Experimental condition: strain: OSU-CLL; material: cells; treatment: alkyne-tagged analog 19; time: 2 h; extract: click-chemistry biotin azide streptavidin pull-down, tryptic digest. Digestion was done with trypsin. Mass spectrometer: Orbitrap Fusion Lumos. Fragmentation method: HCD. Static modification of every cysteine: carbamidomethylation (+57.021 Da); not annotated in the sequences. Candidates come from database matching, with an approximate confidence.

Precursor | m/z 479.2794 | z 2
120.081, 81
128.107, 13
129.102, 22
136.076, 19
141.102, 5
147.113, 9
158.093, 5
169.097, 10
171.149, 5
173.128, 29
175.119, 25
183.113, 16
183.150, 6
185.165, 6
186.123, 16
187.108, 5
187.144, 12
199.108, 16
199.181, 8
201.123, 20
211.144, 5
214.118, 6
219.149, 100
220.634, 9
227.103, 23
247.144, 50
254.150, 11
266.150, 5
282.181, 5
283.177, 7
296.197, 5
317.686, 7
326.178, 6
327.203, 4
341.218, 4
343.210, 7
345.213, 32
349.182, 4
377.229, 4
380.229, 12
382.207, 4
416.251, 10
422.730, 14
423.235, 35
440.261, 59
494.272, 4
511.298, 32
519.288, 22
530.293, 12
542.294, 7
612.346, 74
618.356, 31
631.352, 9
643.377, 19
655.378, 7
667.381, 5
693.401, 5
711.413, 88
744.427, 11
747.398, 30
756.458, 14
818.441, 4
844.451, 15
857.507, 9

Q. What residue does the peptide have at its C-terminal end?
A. Arginine, R.

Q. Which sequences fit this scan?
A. FVVTAPPAR
Chance of being right: 99%

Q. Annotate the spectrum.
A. 175.119 y1; 343.210 y3; 440.261 y4; 220.634 y4 2+; 511.298 y5; 612.346 y6; 711.413 y7; 247.144 b2; 158.093 y1-NH3; 423.235 y4-NH3; 494.272 y5-NH3; 693.401 y7-H2O; 219.149 a2; 141.102 internal AP-CO; 169.097 internal AP; 173.128 internal VT-CO; 183.113 internal VT-H2O; 201.123 internal VT; 266.150 internal APP; 120.081 imm. F